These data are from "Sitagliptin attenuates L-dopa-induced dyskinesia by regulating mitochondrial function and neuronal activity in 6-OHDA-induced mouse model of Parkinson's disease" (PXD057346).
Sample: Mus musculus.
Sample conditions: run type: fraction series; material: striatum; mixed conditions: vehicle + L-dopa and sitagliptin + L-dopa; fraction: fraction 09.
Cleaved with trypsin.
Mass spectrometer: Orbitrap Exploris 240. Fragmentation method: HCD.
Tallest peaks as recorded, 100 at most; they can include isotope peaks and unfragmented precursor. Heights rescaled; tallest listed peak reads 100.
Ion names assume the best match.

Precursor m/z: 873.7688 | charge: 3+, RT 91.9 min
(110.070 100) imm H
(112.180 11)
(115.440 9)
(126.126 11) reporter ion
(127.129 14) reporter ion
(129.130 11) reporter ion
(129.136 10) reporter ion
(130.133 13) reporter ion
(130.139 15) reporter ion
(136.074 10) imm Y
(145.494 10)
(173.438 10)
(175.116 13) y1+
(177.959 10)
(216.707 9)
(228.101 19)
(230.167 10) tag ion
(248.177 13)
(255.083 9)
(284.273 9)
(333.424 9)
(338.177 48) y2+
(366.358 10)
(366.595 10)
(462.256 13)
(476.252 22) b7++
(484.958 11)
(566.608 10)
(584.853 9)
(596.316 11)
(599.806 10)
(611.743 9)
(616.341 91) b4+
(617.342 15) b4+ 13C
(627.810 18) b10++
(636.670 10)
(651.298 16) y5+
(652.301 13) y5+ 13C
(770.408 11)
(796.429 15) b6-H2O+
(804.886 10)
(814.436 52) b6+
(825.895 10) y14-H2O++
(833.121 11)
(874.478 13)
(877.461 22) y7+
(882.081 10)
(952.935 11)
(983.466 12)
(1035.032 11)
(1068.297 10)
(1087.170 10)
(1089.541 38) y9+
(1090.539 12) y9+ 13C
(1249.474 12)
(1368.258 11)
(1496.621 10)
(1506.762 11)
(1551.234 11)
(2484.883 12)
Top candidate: (+229.16)-LGTDPTHVM(+15.99)GLYPDLLPTDYR
Confidence in the match: 90%
PTMs: a TMT 6/10/11-plex tag on the N-terminus and oxidation on M9; Formula: C115[13C]4H184N27[15N]O36S; Precursor error: -15.5 ppm; Matched intensity: 59%; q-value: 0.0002; Neutral mass: 2618.285 Da; Order not fixed by the main ion series: L1-D4, P5-T6, V8-G10, L11-Y12, P13-D14, P17-D19